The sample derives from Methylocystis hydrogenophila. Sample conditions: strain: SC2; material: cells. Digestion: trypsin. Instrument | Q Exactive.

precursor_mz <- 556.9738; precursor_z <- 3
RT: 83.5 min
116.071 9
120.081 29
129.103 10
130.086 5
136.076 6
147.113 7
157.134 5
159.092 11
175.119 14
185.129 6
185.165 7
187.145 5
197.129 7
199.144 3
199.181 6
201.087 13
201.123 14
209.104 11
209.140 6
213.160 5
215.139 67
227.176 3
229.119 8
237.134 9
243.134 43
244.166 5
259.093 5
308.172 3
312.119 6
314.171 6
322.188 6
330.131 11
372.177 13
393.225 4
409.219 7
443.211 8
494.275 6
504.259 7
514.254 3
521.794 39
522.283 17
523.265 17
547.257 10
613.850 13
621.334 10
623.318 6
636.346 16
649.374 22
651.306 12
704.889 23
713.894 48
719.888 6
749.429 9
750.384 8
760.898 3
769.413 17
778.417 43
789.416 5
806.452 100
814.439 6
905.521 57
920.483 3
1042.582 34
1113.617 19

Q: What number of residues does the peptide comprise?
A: It contains 15 residues.

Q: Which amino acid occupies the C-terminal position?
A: Arginine, symbol R.

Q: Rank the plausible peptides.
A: IEEALAHVGLLNFSR (high)

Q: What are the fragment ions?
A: 120.081 [F immonium], 157.134 [int. AL-CO], 175.119 [y1+], 185.129 [int. AL], 199.181 [int. LL-CO], 201.087 [int. EA], 209.104 [int. AH], 209.140 [int. HV-CO], 215.139 [a2+], 227.176 [int. LL], 237.134 [int. HV], 243.134 [b2+], 259.093 [int. EE], 308.172 [int. AHV], 312.119 [int. EEA-H2O], 314.171 [int. EAL], 322.188 [int. LAH], 330.131 [int. EEA], 372.177 [b3+], 393.225 [int. ALAH], 409.219 [y3+], 443.211 [b4+], 521.794 [y9++], 523.265 [y4+], 613.850 [y11++], 636.346 [y5+], 649.374 [y12++], 704.889 [y13-H2O++], 713.894 [y13++], 749.429 [y6+], 769.413 [y14-H2O++], 778.417 [y14++], 806.452 [y7+], 905.521 [y8+], 920.483 [b9+], 1042.582 [y9+], 1113.617 [y10+]